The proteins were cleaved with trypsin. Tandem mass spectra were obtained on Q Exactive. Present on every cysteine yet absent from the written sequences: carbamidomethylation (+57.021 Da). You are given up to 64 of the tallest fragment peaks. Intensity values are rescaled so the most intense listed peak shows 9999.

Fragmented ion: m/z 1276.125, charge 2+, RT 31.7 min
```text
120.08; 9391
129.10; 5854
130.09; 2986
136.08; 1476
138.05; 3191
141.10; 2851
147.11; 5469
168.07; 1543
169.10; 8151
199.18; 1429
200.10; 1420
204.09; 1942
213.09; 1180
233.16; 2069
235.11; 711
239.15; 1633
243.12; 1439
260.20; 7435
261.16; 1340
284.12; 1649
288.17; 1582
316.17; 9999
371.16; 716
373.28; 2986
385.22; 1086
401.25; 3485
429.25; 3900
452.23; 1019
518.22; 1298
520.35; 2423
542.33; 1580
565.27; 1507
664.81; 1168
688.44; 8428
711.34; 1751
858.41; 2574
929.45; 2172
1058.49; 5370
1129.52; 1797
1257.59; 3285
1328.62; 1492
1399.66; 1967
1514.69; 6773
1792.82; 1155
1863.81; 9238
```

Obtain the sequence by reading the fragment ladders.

Precursor neutral mass is 2550.235 Da (m/z 1276.125, charge state 2+).

Reading the y ions from the C-terminus, with water plus a proton (19.018) as the start:
y1 147.11: +128.09 = K
y2 260.20: +113.09 = L/I
y3 373.28: +113.08 = L/I
y4 520.35: +147.07 = F
y6 688.44: +168.09 = perhaps A + P (order unknown)
Whole peptide (MH+) minus the last y ion: 1862.80 = a gap of unknown composition

Reading the b ions from the N-terminus, with a proton (1.007) as the start:
b(n) 385.22: +384.21 = a gap of unknown composition
b(n) 711.34: +326.12 = a mass that would fit Y + Y
b(n) 858.41: +147.07 = F
b(n) 929.45: +71.04 = A
b(n) 1058.49: +129.04 = E
b(n) 1129.52: +71.03 = A
b(n) 1257.59: +128.07 = Q
b(n) 1328.62: +71.03 = A
b(n) 1399.66: +71.04 = A
b(n) 1514.69: +115.03 = D
b(n) 1863.81: +349.12 = a gap of unknown composition

These steps get as far as [384.21][326.12]FAEAQAAD[349.12][168.09]FLLK, leaving the gaps open. L is written for L/I.

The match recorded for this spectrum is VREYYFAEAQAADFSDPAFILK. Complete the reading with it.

The gap of 384.21 is VRE, calculated 384.212.
The gap of 326.12 is YY, calculated 326.127.
The gap of 349.12 is FSD, calculated 349.127.
The gap of 168.09 is PA, calculated 168.090.
Total: 2550.243 Da calculated, 2550.235 Da from the precursor.

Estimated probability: 0.99
Peak assignments:
120.08  imm F
129.10  y1-H2O
130.09  y1-NH3
136.08  imm Y
141.10  internal-PA-CO
147.11  y1
169.10  internal-PA
200.10  internal-AQ
213.09  internal-DP
233.16  internal-FI-CO
235.11  internal-FS
239.15  b2-NH3
260.20  y2
261.16  internal-FI
284.12  internal-DPA
316.17  internal-PAF
371.16  internal-SDPA
373.28  y3
385.22  b3
429.25  internal-PAFI
520.35  y4
542.33  internal-PAFIL
664.81  b11^2+
688.44  y6
711.34  b5
858.41  b6
929.45  b7
1058.49  b8
1129.52  b9
1257.59  b10
1328.62  b11
1399.66  b12
1514.69  b13
1863.81  b16